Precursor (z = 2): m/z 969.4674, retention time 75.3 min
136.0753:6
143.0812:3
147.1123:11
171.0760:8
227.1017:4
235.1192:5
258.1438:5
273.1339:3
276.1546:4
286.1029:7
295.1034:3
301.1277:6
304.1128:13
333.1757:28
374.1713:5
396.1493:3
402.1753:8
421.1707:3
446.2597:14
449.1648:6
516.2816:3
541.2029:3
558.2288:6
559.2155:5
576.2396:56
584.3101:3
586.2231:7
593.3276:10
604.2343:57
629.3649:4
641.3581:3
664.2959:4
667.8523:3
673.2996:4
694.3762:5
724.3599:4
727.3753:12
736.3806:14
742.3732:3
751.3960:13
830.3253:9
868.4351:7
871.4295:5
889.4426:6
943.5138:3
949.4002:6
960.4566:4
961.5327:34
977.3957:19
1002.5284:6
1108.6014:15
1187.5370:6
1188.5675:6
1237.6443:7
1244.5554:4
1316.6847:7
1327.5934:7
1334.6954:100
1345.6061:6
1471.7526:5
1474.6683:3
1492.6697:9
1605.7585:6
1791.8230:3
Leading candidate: SDTYHPEFPLGTFIGEK, very high, 99%
Modifications: none
Intensity explained: 90%
Backbone bonds with an ion: 14 of 16
Protein: Collagen alpha-6(VI) chain (COL6A6, A6NMZ7)
Protein's organism: Homo sapiens
Matched peaks: 136.0753: imm(Y), 147.1123: y1, 227.1017: int(PE), 235.1192: int(HP), 258.1438: y2-H2O, 273.1339: int(YH-CO), 276.1546: y2, 286.1029: b3-H2O, 301.1277: int(YH), 304.1128: b3, 333.1757: y3, 374.1713: int(PEF), 402.1753: int(TYH), 446.2597: y4, 449.1648: b4-H2O, 516.2816: int(PLGTF), 576.2396: a5, 584.3101: int(PEFPL), 586.2231: b5-H2O, 593.3276: y5, 604.2343: b5, 629.3649: int(PLGTFI), 664.2959: b12-H2O^2+, 667.8523: y12^2+, 673.2996: b12^2+, 694.3762: y6, 727.3753: y13-H2O^2+, 736.3806: y13^2+, 751.3960: y7, 830.3253: b7, 868.4351: y15^2+, 943.5138: y9-H2O, 949.4002: a8, 960.4566: precursor-H2O^2+, 961.5327: y9, 977.3957: b8, 1108.6014: y10, 1187.5370: b10, 1237.6443: y11, 1244.5554: b11, 1316.6847: y12-H2O, 1327.5934: b12-H2O, 1334.6954: y12, 1345.6061: b12, 1471.7526: y13, 1474.6683: b13-H2O, 1492.6697: b13, 1605.7585: b14, 1791.8230: b16

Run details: Biological source: Homo sapiens. Recorded for this sample: material: lung tissue; clinical group: adjacent non-malignant lung tissue; method: nanoLC-MS/MS, Q Exactive Plus, data-dependent, label-free. Ion dissociation was performed by HCD.